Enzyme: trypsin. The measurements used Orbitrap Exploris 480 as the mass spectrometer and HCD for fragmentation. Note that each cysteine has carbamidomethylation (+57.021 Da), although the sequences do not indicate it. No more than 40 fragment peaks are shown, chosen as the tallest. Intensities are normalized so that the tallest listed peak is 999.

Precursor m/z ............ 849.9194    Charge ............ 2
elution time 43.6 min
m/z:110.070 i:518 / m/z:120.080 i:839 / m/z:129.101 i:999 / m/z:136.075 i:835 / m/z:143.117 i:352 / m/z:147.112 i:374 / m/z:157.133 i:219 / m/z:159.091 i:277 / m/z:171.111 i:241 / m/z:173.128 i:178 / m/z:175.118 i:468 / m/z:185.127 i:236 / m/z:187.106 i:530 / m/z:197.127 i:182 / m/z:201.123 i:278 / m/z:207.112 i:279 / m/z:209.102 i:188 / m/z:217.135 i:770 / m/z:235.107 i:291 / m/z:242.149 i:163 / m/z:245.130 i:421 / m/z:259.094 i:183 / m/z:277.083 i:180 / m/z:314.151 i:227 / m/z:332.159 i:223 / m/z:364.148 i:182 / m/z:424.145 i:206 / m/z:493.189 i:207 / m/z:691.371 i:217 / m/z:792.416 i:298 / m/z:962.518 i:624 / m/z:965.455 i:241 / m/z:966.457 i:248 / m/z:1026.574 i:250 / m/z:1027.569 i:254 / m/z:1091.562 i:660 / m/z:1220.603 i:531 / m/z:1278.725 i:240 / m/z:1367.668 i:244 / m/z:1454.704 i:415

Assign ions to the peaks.
m/z 175.118: y_1
m/z 691.371: y_6
m/z 792.416: y_7
m/z 962.518: y_9
m/z 1091.562: y_10
m/z 1220.603: y_11
m/z 1367.668: y_12
m/z 1454.704: y_13
m/z 245.130: b_2
m/z 332.159: b_3
m/z 314.151: b_3-H2O
m/z 217.135: a_2
m/z 143.117: int. IG-CO
m/z 171.111: int. IG
m/z 173.128: int. LS-CO
m/z 201.123: int. LS
m/z 207.112: int. SF-CO
m/z 235.107: int. SF
m/z 242.149: int. LQ
m/z 364.148: int. SFE
m/z 493.189: int. SFEE
m/z 120.080: immonium F

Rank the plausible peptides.
- MLSFEEIGTSTLQSR (prob. 99%)

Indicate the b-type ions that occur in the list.
b2 and b3.